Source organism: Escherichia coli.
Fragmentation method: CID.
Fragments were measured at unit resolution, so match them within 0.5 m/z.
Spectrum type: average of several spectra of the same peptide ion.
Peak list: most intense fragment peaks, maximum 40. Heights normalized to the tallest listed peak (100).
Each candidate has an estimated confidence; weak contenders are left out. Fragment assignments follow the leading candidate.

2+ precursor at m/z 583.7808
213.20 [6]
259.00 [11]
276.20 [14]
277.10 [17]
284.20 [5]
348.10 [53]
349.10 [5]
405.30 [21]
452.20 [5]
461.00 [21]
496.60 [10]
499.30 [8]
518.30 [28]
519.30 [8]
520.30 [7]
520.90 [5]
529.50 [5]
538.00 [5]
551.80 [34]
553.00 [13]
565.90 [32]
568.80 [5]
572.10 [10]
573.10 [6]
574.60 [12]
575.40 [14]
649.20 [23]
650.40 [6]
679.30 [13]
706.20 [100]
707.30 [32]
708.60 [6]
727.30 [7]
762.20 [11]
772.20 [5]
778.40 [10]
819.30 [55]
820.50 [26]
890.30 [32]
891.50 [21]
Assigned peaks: 276.20 -> y2+ | 405.30 -> y3+ | 518.30 -> y4+ | 706.20 -> y6+ | 819.30 -> y7+ | 890.30 -> y8+ | 277.10 -> b2+ | 348.10 -> b3+ | 461.00 -> b4+ | 762.20 -> b7+ | 259.00 -> b2-H2O+ or y2-NH3+ | 649.20 -> y5+ or b6+ | 574.60 -> precursor-H2O++ | 519.30 -> y4+ isotope | 707.30 -> y6+ isotope
Interpretation: M[Oxidation]EALGMIETR
Match probability: 99%
Other candidates: none
PTMs: oxidation on M1; Protein match: Bacterial microcompartment shell protein EutM (eutM, P0ABF4); Position in protein: 1-10; Stretches of unproven order: M1-E2, G5-M6, T9-R10